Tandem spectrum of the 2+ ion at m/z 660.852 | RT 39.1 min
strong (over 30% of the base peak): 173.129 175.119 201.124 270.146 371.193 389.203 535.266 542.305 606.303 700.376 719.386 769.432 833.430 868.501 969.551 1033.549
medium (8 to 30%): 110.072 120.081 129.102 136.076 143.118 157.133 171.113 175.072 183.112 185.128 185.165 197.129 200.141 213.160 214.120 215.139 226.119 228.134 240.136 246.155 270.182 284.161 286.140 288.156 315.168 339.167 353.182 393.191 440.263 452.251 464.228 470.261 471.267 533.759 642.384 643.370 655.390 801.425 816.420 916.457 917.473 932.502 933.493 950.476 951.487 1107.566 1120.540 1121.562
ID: SSITVNLAAAM[Oxidation]AR - 99%
Elemental formula: C54H97N17O19S; Monoisotopic mass: 1319.6867 Da; From protein: Iron-sulfur cluster carrier protein (FRAAL6085, Q0RCW5); Position in protein: 130-142; Species: Frankia alni; Measured neutral mass: 1319.689 Da; Order not shown by the fragments: none
Ion assignments: 833.430: y8 | 769.432: y8-CH4SO | 606.303: y6 | 371.193: b4-H2O | 542.305: y6-CH4SO | 175.119: y1 | 173.129: internal SI-CO | 535.266: y5 | 270.146: b3-H2O | 201.124: internal SI | 389.203: b4 | 969.551: y10-CH4SO | 719.386: y7 | 1033.549: y10 | 868.501: y9-CH4SO | 932.502: y9 | 471.267: y5-CH4SO | 464.228: y4 | 655.390: y7-CH4SO | 175.072: b2 | 215.139: internal IT | 157.133: internal LA-CO | 470.261: b5-H2O | 288.156: b3 | 197.129: internal IT-H2O | 315.168: internal TVN | 183.112: internal SI-H2O | 185.128: internal LA | 393.191: y3 | 228.134: internal NL | 246.155: y2 | 214.120: internal VN | 200.141: internal NL-CO

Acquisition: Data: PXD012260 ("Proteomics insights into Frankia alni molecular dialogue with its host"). The sample was taken from Frankia alni ACN14a. Conditions of this sample: strain: ACN14a. Enzymatic digestion was performed using trypsin. The peptides were measured on Q Exactive.